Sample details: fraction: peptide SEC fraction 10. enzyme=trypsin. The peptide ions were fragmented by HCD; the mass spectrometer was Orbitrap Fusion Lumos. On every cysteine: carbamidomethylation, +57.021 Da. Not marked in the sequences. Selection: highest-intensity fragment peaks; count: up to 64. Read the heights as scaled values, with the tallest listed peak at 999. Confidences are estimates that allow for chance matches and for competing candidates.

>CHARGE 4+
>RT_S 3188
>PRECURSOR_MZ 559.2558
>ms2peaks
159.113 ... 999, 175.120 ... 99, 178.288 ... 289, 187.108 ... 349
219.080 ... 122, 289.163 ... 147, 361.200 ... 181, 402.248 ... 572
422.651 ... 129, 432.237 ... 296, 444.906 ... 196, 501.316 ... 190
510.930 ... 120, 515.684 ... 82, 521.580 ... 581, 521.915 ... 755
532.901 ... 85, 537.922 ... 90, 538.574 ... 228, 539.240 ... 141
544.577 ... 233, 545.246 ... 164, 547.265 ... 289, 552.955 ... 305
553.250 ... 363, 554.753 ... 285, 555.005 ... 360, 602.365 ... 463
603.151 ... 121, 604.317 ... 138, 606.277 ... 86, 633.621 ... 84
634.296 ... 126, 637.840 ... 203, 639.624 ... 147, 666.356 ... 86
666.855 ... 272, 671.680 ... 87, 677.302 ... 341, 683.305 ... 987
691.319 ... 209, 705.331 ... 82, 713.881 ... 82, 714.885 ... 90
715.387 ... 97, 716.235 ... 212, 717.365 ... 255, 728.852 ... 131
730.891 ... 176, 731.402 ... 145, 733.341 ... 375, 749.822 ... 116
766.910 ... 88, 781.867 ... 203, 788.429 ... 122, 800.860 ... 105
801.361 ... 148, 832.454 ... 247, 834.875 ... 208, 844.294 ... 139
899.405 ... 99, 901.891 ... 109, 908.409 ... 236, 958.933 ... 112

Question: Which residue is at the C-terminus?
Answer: Arginine, i.e. R.

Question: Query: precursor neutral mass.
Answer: The calculation (m/z − 1.00728) × 4 returns 2232.994 Da.

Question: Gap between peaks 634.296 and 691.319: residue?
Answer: Gap: 57.023 | Match: glycine (G) | Residue mass: 57.021

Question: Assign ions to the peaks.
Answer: a2 159.113, y1 175.120, b2 187.108, y2 361.200, y3 432.237, y4 547.265, prec-H2O^4 554.753, prec-NH3^4 555.005, y5 634.296, y17^3 639.624, y18^3 683.305, y6 691.319, y13^2 749.822, b15^2 800.860, b15^2+i 801.361, y15^2 834.875, y16-H2O^2 899.405, b17^2 901.891, y16^2 908.409, y17^2 958.933

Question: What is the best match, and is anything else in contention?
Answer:
- SVMTFGISHHTDETGSDAWR: 99%

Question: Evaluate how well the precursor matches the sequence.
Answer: The theoretical value, m/z 559.2537, yields a relative error of +3.7 ppm.

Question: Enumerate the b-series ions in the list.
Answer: b2, b15 and b17.